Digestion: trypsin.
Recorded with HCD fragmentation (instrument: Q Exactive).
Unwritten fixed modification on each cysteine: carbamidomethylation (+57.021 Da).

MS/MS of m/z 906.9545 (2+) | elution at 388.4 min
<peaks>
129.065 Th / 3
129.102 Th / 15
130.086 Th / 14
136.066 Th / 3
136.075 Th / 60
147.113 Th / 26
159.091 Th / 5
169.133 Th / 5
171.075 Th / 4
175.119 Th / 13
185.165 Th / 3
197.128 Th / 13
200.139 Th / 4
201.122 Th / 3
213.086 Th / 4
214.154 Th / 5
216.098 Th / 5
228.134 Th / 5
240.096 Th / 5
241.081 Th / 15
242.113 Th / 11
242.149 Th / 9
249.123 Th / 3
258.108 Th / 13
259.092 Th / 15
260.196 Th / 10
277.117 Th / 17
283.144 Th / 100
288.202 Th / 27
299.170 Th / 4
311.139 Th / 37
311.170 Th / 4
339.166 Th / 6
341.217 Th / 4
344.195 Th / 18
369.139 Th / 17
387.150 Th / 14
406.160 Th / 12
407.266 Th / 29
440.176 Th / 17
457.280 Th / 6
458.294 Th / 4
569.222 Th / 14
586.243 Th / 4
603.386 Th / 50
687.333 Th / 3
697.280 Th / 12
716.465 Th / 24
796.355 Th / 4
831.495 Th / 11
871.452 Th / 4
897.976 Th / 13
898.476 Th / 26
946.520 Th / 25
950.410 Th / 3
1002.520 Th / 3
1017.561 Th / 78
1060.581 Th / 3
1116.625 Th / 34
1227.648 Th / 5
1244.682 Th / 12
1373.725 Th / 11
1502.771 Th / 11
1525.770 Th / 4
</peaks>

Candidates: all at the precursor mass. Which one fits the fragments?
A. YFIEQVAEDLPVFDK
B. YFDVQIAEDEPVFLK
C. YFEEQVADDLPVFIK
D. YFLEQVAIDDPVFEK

C
Matches (b and y ions) = 3 for A, 6 for B, 17 for C and 3 for D.

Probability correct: 0.99
Labelled peaks: 147.113 [y1]; 260.196 [y2]; 407.266 [y3]; 603.386 [y5]; 716.465 [y6]; 831.495 [y7]; 946.520 [y8]; 1017.561 [y9]; 1116.625 [y10]; 1244.682 [y11]; 1373.725 [y12]; 1502.771 [y13]; 311.139 [b2]; 440.176 [b3]; 569.222 [b4]; 697.280 [b5]; 796.355 [b6]; 129.102 [y1-H2O]; 130.086 [y1-NH3]; 1227.648 [y11-NH3]; 283.144 [a2]; 169.133 [int PV-CO]; 197.128 [int PV]; 200.139 [int QV-CO]; 228.134 [int QV]; 240.096 [int EQ-H2O]; 241.081 [int EE-H2O]; 249.123 [int FE-CO]; 258.108 [int EQ]; 259.092 [int EE]; 277.117 [int FE]; 299.170 [int QVA]; 344.195 [int PVF]; 369.139 [int EEQ-H2O]; 387.150 [int EEQ]; 406.160 [int FEE]; 457.280 [int LPVF]; 136.075 [Y immonium]